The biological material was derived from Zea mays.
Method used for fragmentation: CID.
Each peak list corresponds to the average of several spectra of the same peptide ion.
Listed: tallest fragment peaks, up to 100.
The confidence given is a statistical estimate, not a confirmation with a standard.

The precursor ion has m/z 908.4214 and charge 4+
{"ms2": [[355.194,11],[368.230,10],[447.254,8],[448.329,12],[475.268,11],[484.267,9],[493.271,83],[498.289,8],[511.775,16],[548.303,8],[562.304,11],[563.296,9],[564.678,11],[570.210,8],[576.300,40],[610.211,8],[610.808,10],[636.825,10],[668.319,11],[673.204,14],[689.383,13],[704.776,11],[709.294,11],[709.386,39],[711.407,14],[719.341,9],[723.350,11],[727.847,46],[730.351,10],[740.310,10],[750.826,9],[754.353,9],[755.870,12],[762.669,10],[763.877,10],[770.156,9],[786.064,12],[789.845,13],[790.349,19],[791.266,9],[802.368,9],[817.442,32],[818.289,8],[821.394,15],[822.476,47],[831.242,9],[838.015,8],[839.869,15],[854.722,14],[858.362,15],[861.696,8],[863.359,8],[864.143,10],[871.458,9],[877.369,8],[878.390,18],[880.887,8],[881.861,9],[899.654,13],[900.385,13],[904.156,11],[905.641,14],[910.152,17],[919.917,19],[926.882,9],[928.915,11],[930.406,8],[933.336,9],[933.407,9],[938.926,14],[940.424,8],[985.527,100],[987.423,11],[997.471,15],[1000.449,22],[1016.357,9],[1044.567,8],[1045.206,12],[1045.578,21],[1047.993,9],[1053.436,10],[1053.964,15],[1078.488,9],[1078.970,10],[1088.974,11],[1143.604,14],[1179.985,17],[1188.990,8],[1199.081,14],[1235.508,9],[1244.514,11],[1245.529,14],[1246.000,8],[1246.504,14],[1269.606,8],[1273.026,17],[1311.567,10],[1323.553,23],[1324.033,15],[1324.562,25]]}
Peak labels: [(355.194, "b(7)++"), (447.254, "b(9)++"), (475.268, "y(4)"), (484.267, "y(9)-H2O++"), (493.271, "y(9)++"), (511.775, "b(10)++"), (562.304, "b(11)++"), (563.296, "y(11)-H2O++"), (576.300, "y(5)"), (610.808, "b(12)-H2O++"), (636.825, "y(12)++"), (668.319, "b(13)-H2O++"), (689.383, "y(6)"), (709.386, "b(7)"), (719.341, "b(14)-NH3++"), (727.847, "b(14)++"), (754.353, "b(15)-H2O++"), (802.368, "y(15)++"), (817.442, "y(7)"), (822.476, "b(8)"), (871.458, "y(8)-NH3"), (878.390, "b(17)++"), (904.156, "precursor-NH3++++"), (919.917, "b(18)-H2O++"), (928.915, "b(18)++"), (985.527, "y(9)"), (987.423, "y(19)-NH3++"), (1053.436, "y(20)++"), (1078.970, "b(21)++"), (1088.974, "y(21)++"), (1143.604, "y(11)"), (1179.985, "b(23)++"), (1235.508, "b(24)-H2O++"), (1244.514, "b(24)++"), (1245.529, "y(24)-H2O++"), (1246.000, "y(24)-NH3++"), (1246.504, "y(24)-NH3++ 13C"), (1273.026, "b(25)++"), (1323.553, "b(26)++"), (1324.033, "b(26)++ 13C")]
Ranked matches:
1. RPSAPTVIAETDDTAN[Deamidated]DTNGEDSEGTPAQLTTAQR - low
2. RPSAPTVIAETDDTANDTN[Deamidated]GEDSEGTPAQLTTAQR - low